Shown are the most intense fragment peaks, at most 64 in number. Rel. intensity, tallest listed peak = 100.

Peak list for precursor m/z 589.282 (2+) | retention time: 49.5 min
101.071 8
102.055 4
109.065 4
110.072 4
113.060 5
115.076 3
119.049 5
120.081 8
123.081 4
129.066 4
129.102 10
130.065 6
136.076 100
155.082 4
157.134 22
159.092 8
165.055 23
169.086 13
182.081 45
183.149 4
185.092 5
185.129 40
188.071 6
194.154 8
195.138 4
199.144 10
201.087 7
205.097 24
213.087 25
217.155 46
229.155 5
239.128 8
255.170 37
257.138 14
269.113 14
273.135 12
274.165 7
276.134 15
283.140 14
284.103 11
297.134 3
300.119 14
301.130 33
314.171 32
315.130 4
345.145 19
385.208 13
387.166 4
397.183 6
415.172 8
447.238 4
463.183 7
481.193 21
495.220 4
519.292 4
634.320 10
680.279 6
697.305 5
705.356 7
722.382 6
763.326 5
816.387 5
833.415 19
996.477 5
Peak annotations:
182.08	y1 +Y
345.15	y2 +Y
519.29	b4
634.32	b5 +D
705.36	b6 +A
833.42	b7 +Q
996.48	b8 +Y
816.39	b7-NH3
315.13	int DAQ
101.07	imm(Q)
136.08	imm(Y)
Candidates:
#1 KNYLDAQYY	0.98
Modifications: none | Elemental formula: C55H76N12O17 | Explained intensity: 27% | Bond coverage: 5 of 8

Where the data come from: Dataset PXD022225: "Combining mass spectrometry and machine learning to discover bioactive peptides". The sample was taken from Mus musculus. The sample: material: brain; strain: C57BL/KS; genotype: Lepr db/+; health: lean control; time: age 15 weeks. There was no protease digestion in this experiment. MS/MS fragmentation: HCD.